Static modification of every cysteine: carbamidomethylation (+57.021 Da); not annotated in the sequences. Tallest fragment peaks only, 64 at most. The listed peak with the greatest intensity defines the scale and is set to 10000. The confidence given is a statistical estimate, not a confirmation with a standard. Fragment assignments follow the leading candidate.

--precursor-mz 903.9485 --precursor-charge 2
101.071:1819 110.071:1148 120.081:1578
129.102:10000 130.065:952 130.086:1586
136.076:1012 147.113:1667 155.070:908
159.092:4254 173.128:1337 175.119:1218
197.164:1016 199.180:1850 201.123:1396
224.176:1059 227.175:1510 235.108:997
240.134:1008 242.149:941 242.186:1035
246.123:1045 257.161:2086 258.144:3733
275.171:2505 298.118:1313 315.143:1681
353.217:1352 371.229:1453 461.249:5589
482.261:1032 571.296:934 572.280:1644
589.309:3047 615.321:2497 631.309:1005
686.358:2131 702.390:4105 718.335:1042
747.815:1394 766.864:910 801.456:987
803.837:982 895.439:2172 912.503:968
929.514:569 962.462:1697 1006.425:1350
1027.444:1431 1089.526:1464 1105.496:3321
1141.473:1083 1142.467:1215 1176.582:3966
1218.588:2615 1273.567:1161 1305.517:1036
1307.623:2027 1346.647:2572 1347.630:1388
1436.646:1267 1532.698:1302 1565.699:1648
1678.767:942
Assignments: {"y1 +K": 147.113, "y2 +Q": 275.171, "y3 +W": 461.249, "y4 +Q": 589.309, "y5 +L": 702.390, "y6 +V": 801.456, "y7 +Q": 929.514, "y9 +SC": 1176.582, "y10 +M": 1307.623, "y11 +E": 1436.646, "y12 +E": 1565.699, "y13 +L": 1678.767, "b2 +KL": 242.186, "b3 +E": 371.229, "b5 +EM": 631.309, "b6 +S": 718.335, "b8 +CQ": 1006.425, "b9 +V": 1105.496, "b10 +L": 1218.588, "b11 +Q": 1346.647, "b12 +W": 1532.698, "b12++": 766.864, "y1-H2O": 129.102, "y1-NH3": 130.086, "y2-H2O": 257.161, "y2-NH3": 258.144, "y4-H2O": 571.296, "y4-NH3": 572.280, "y7-NH3": 912.503, "b2-H2O": 224.176, "b3-H2O": 353.217, "b4-H2O": 482.261, "prec-NH3++": 895.439, "int LQ": 242.149, "int QW": 315.143, "immonium Q": 101.071, "immonium W": 159.092}
Ranking:
- KLEEMSCQVLQWQK (99%)
Molecular formula: C78H127N21O24S2
Precursor mass error: +1.1 ppm
Explained intensity: 69%
Protein: Polyamine-modulated factor 1-binding protein 1 (PMFBP1, Q8TBY8)
Taxon: Homo sapiens
Precursor neutral mass: 1805.882 Da

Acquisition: The biological material was derived from Homo sapiens. The protein sample was treated with trypsin for digestion. Fragmented using HCD.